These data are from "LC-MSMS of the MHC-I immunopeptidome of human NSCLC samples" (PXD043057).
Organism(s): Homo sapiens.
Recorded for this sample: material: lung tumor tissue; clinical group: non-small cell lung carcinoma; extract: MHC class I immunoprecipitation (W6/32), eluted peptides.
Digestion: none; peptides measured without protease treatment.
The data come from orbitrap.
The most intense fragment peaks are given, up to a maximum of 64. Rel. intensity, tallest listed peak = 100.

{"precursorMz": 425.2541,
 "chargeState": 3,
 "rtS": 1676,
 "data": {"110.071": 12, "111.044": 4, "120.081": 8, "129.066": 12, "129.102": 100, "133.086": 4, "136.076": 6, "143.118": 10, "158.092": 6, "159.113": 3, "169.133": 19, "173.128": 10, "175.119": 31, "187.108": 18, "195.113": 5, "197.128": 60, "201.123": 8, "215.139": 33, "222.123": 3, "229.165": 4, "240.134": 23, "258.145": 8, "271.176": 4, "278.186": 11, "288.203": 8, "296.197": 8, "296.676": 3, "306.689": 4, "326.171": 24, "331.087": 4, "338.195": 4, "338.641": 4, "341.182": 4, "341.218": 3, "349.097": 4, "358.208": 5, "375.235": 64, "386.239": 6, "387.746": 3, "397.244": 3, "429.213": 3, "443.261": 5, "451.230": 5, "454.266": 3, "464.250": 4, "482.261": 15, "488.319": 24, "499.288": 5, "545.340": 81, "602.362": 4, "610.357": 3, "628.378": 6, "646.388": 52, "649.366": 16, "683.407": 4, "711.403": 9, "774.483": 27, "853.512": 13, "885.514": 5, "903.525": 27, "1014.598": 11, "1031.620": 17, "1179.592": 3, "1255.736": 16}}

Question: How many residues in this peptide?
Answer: Residue count: 11.

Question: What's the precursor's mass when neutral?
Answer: That works out to 1272.740 Da: (m/z − 1.00728) × 3.

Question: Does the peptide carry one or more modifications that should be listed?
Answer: No.

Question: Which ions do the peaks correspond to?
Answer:
175.119  y1 +R
288.203  y2 +I
375.235  y3 +S
488.319  y4 +L
545.340  y5 +G
646.388  y6 +T
774.483  y7 +K
387.746  y7(2+)
903.525  y8 +E
1031.620  y9 +K
158.092  y1-NH3
271.176  y2-NH3
358.208  y3-NH3
885.514  y8-H2O
443.261  y8-H2O(2+)
1014.598  y9-NH3
482.261  b4-H2O
610.357  b5-H2O
711.403  b6-H2O
215.139  a2
173.128  internal LS-CO
201.123  internal LS
240.134  internal KE-H2O
258.145  internal KE
386.239  internal KEK

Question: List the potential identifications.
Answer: EIKEKTGLSIR
Certainty: 99%

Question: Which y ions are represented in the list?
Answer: y1, y2, y3, y4, y5, y6, y7, y8 and y9.

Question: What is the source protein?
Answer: Pre-B-cell leukemia transcription factor 2 (PBX2, P40425), residues 93 to 103; it is shared, with other genes numbering 1.

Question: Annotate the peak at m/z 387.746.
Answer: The annotation at m/z 387.746 is y7(2+), which stands for the last 7 residues (KTGLSIR), charge 2+.

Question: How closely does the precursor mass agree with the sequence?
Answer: Error +0.3 ppm vs. calculated m/z 425.2540.